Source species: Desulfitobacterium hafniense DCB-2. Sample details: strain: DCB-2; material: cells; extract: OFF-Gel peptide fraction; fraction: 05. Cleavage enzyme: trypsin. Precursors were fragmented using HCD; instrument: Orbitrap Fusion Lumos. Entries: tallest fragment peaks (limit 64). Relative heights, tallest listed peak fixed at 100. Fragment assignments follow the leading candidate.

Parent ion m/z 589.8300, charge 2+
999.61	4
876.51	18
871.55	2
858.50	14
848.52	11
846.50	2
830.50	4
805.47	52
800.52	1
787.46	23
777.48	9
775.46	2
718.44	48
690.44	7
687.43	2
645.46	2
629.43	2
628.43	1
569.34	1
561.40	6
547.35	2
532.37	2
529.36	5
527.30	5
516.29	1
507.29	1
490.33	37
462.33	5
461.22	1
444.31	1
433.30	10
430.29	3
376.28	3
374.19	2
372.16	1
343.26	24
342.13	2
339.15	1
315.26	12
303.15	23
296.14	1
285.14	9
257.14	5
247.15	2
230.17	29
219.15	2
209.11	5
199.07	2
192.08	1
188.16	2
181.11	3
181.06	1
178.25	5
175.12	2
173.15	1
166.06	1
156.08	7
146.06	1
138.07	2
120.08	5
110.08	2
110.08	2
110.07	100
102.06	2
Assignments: immonium E = 102.06, immonium H = 110.07, immonium F = 120.08, internal AH-CO = 181.11, internal AH = 209.11, internal FV-CO = 219.15, whole tag = 230.17, internal FV = 247.15, y2-H2O = 285.14, internal SAH = 296.14, y2 = 303.15, a1 = 315.26, b1 = 343.26, y3 = 374.19, y4 = 461.22, a2 = 462.33, b2 = 490.33, b7++ = 507.29, a3 = 561.40, a4 = 690.44, b4 = 718.44, a5 = 777.48, b5-H2O = 787.46, b5 = 805.47, a6 = 848.52, b6-H2O = 858.50, b6 = 876.51
Likeliest peptide: [TMT6plex]-IFVESAHF
Reliability: almost certain
Alternative assignments: none
Chemical formula: C54[13C]4H84N11[15N]O14
Precursor mass error: +10.2 ppm
Explained intensity: 83%
Bond coverage: 6 of 7
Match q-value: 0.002
Observed mass: 1177.645 Da
Stretches of unproven order: V3-E4